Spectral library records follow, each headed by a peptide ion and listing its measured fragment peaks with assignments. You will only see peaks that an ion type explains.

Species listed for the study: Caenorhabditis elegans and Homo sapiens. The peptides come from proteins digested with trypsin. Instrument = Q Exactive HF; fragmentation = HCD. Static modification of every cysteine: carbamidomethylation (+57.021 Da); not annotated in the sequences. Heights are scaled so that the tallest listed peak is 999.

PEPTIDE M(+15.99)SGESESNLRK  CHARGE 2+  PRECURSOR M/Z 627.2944
[102.055, 290] "immonium E" / [112.087, 401] "immonium R-NH3" / [129.103, 647] "y1-H2O" / [130.086, 283] "y1-NH3" / [147.113, 923] "y1" / [171.076, 247] "b2-CH4SO"
[207.080, 603] "a2" / [235.075, 999] "b2" / [595.294, 520] "parent-CH4SO++" / [617.374, 569] "y5" / [618.289, 301] "parent-H2O++" / [746.419, 377] "y6"
[833.449, 980] "y7" / [1019.513, 632] "y9" / [1106.538, 293] "y10"
Confidence: firm

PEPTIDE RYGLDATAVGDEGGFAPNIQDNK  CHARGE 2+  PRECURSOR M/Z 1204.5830
[212.103, 269] "internal PN" / [261.156, 595] "y2" / [325.187, 169] "internal PNI" / [376.183, 177] "y3" / [486.232, 146] "y4-H2O" / [487.215, 204] "y4-NH3"
[504.240, 243] "y4" / [568.268, 189] "internal PNIQD" / [605.306, 586] "b5" / [617.320, 215] "y5" / [658.326, 95] "b6-H2O" / [811.396, 200] "y7-NH3"
[828.424, 834] "y7" / [848.419, 166] "b8" / [899.444, 199] "y8" / [919.497, 183] "a9" / [947.490, 222] "b9" / [1119.547, 512] "b11"
[1195.557, 152] "parent-H2O++" / [1196.057, 288] "parent-NH3++" / [1248.582, 127] "b12" / [1362.627, 140] "b14" / [1461.643, 131] "y14" / [1481.689, 244] "a15"
[1509.682, 318] "b15" / [1552.724, 472] "a16" / [1563.680, 116] "b16-NH3" / [1580.739, 999] "b16" / [1791.801, 188] "b18" / [1904.905, 157] "b19"
[2147.964, 355] "b21"
Confidence: firm